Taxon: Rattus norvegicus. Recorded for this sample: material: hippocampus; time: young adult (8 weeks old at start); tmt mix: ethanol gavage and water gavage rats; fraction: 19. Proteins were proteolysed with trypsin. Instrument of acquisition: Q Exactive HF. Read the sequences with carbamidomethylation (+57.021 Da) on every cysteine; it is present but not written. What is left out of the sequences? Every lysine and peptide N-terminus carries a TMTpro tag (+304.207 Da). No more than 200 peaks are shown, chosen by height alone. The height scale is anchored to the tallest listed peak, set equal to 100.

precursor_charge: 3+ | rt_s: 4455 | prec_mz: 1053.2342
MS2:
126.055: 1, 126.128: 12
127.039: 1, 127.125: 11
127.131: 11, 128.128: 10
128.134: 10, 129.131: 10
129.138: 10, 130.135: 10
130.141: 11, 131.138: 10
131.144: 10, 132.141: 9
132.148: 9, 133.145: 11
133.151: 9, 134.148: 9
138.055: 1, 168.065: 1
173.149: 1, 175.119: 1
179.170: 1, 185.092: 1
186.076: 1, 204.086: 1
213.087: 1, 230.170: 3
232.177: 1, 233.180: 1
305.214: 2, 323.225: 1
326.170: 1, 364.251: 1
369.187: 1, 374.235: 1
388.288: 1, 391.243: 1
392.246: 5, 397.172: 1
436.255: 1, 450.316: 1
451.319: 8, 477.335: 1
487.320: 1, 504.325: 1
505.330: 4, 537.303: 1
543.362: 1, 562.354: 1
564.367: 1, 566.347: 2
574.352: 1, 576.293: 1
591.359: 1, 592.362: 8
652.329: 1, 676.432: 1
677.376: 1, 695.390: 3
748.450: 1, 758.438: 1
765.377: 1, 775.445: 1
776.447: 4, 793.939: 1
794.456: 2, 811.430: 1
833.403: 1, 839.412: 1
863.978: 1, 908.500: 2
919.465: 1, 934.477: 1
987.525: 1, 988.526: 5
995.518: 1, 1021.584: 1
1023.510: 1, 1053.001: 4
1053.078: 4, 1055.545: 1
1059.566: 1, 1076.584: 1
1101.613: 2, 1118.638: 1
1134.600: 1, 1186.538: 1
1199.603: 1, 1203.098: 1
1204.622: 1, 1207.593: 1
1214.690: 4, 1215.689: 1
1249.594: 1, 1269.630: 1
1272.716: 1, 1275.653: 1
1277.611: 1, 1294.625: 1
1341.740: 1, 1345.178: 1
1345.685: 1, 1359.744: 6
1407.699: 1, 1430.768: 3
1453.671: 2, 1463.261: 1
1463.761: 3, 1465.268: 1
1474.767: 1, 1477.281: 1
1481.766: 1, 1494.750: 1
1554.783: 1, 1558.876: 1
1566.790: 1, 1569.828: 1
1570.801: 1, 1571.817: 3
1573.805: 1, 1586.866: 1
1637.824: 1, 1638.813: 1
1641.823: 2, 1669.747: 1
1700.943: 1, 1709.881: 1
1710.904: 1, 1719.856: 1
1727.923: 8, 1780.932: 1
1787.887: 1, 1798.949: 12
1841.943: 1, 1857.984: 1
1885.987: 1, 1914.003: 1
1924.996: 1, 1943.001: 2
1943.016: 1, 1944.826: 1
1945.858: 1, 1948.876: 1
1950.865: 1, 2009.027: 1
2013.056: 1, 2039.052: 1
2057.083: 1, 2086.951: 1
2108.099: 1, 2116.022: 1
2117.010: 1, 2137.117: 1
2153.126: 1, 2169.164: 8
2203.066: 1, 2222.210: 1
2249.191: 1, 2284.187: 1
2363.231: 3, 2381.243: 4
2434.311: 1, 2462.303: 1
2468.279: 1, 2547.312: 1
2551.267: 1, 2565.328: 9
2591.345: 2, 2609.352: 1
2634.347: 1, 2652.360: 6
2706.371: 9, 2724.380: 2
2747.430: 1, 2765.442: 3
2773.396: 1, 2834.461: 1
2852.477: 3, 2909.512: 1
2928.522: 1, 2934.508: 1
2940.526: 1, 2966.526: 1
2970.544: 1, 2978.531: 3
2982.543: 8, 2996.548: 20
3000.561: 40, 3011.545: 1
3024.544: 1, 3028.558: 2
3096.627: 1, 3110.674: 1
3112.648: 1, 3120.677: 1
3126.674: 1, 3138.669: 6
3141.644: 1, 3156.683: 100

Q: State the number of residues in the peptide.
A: Peptide length = 24 residues.

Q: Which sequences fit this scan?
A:
#1 SISPSPDILTDRPDSGPPLNVEDK | 0.99

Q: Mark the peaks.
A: 126.128: reporter, 127.125: reporter, 127.131: reporter, 128.128: reporter, 128.134: reporter, 129.131: reporter, 129.138: reporter, 130.135: reporter, 130.141: reporter, 131.138: reporter, 131.144: reporter, 132.141: reporter, 132.148: reporter, 133.145: reporter, 133.151: reporter, 134.148: reporter, 305.214: cleaved tag, 326.170: PDI internal, 364.251: a1, 369.187: DRP internal, 392.246: b1, 397.172: PSPD internal, 451.319: y1, 477.335: a2, 487.320: b2-H2O, 505.330: b2, 564.367: a3, 566.347: y2, 574.352: b3-H2O, 592.362: b3, 677.376: y3-H2O, 695.390: y3, 748.450: a5, 758.438: b5-H2O, 776.447: b5, 793.939: b12²⁺, 794.456: y4, 908.500: y5, 988.526: b7, 1021.584: y6, 1076.584: y17-H2O²⁺, 1101.613: b8, 1118.638: y7, 1214.690: b9, 1215.689: b9 iso1, 1272.716: y9, 1341.740: y10-H2O, 1345.178: b23-H2O²⁺, 1345.685: b23-H2O²⁺ iso1, 1359.744: y10, 1430.768: b11, 1474.767: y11, 1554.783: y12-NH3, 1558.876: a12, 1571.817: y12, 1586.866: b12, 1710.904: y13-NH3, 1727.923: y13, 1780.932: b14-H2O, 1798.949: b14, 1857.984: a15, 1885.987: b15, 1924.996: b16-H2O, 1943.001: b16, 2057.083: y16, 2137.117: b18, 2153.126: y17-NH3

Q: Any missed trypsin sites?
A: Zero missed sites.

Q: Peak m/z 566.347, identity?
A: At m/z 566.347: y2, corresponding to the last 2 residues (DK), charge 1+.

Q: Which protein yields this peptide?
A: Calcium-independent phospholipase A2-gamma (Pnpla8, D3ZRC4), residues 239 to 262 (other genes whose proteins hold it: 1).

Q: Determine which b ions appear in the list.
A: b1, b2, b3, b5, b7, b8, b9, b11, b12, b14, b15, b16 and b18.